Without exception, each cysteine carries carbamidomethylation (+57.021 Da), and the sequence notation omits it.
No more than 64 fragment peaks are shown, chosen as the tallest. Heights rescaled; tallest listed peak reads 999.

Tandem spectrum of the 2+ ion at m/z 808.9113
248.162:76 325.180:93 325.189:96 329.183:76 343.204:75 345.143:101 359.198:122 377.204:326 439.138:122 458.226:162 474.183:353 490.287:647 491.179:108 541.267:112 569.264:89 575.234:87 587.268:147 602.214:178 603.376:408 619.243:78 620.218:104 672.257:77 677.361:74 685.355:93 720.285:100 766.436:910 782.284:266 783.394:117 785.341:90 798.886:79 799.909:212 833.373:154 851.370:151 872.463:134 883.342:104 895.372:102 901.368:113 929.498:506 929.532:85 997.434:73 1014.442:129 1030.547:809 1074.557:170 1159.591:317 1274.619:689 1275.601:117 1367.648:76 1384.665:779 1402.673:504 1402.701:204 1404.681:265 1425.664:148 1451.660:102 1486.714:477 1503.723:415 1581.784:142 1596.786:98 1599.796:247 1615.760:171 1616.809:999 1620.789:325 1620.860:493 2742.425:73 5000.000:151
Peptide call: ITQDETYYILETK
ID confidence: 0.99
Competing matches: nothing close
Elemental formula: C73H113N15O26
Calculated mass: 1615.7981 Da
Bond coverage: 11 of 12
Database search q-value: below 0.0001
Precursor neutral mass: 1615.808 Da
Order not shown by the fragments: T12-K13
Interpreted peaks:
* 1616.809 = parent
* 766.436 = y6
* 1030.547 = y8
* 1384.665 = y11-H2O
* 1274.619 = y10
* 490.287 = y4
* 929.498 = y7
* 1402.673 = y11
* 1486.714 = y12-NH3
* 1503.723 = y12
* 603.376 = y5
* 474.183 = internal TQDE
* 377.204 = y3
* 1159.591 = y9
* 799.909 = parent-H2O++
* 458.226 = b4
* 833.373 = b7-H2O
* 851.370 = b7
* 587.268 = b5
* 1014.442 = b8
* 359.198 = y3-H2O
* 541.267 = internal TYYI
* 345.143 = internal TQD
* 325.189 = b3-H2O
* 569.264 = b5-H2O
* 248.162 = y2

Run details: The sample analysed here came from Adineta vaga. The sample: material: whole animal soluble protein extract. enzyme=trypsin. Instrument = timsTOF Pro.